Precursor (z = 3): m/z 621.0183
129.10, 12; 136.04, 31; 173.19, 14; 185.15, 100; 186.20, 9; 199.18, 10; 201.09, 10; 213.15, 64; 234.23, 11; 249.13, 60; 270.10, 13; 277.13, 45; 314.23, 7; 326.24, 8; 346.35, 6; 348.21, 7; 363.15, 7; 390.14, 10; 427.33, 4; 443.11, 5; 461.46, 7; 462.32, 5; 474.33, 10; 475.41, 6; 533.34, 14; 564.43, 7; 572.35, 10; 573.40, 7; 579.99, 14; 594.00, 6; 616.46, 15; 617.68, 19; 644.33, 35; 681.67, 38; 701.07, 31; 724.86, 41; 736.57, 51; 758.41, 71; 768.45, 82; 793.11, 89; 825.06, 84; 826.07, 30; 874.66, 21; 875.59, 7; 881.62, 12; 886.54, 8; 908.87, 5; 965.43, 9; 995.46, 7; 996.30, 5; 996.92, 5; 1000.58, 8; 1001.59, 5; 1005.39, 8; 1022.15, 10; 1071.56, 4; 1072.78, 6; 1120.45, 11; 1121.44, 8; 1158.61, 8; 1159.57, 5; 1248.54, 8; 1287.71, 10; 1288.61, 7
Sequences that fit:
  IYLAIESANELAVQKAK: 0.99
Chemical formula: C84H141N21O26; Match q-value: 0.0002; Protein match: Probable ATP-dependent RNA helicase DDX46 (Ddx46, Q569Z5); Residues: 987-1003; Taxon: Mus musculus
Fragment annotation: 346.35 y3, 474.33 y4, 886.54 y8, 1000.58 y9, 1071.56 y10, 1158.61 y11, 579.99 y11(2+), 1287.71 y12, 701.07 y13(2+), 736.57 y14(2+), 793.11 y15(2+), 874.66 y16(2+), 277.13 b2, 390.14 b3, 461.46 b4, 758.41 b14(2+), 129.10 y1-H2O, 201.09 y2-NH3, 249.13 a2, 644.33 y6 or y12(2+), 136.04 immonium Y, 1001.59 y9+i, 1159.57 y11+i

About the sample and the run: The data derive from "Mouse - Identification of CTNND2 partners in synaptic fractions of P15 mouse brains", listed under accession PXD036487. This one is from Mus musculus. Sample details: strain: Swiss; material: brain synaptic membrane fraction; time: postnatal day 15. Enzymatic digestion was performed using trypsin. Recorded with HCD fragmentation (instrument: Orbitrap Fusion). Fragments were measured at unit resolution, so match them within 0.5 m/z.